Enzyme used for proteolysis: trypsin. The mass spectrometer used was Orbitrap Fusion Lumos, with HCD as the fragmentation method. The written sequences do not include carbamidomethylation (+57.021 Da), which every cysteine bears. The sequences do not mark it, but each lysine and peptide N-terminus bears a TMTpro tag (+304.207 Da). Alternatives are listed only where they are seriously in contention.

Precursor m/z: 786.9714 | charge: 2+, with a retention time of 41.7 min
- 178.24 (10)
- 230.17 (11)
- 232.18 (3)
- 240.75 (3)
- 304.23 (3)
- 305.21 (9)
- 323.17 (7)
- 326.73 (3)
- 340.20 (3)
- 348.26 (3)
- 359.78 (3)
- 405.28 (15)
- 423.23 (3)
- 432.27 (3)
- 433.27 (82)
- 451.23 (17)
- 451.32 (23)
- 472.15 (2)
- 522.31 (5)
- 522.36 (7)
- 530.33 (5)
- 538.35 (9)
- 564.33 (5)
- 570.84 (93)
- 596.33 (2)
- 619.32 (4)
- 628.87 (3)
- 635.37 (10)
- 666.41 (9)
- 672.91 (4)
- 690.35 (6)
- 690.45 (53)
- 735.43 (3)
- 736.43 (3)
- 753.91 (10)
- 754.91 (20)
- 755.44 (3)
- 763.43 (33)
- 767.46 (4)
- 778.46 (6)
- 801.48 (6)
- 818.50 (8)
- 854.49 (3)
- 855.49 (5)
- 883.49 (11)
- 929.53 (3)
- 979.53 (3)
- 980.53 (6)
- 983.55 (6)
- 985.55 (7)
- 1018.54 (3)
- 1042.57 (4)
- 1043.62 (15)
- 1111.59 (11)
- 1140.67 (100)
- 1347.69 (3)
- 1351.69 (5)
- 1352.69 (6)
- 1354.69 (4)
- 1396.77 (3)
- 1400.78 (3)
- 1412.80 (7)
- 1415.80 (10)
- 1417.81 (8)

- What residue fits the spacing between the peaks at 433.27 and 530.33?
  The two peaks differ by 97.06; this matches proline (P), residue mass 97.05.

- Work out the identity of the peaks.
  451.32 = y1 +K, 522.36 = y2 +A, 690.45 = y4 +PA, 818.50 = y5 +Q, 1043.62 = y7 +PQ, 522.31 = y7^2+, 1140.67 = y8 +P, 570.84 = y8^2+, 433.27 = b1 +Q, 530.33 = b2 +P, 755.44 = b4 +PQ, 883.49 = b5 +Q, 801.48 = y5-NH3, 929.53 = y6-NH3, 405.28 = a1, 855.49 = a5, 778.46 = precursor-NH3^2+, 323.17 = internal PPQ, 451.23 = internal PPQQ, 619.32 = internal PPQQPA, 305.21 = whole tag

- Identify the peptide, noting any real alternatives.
  * QPPQQPAAK (99%)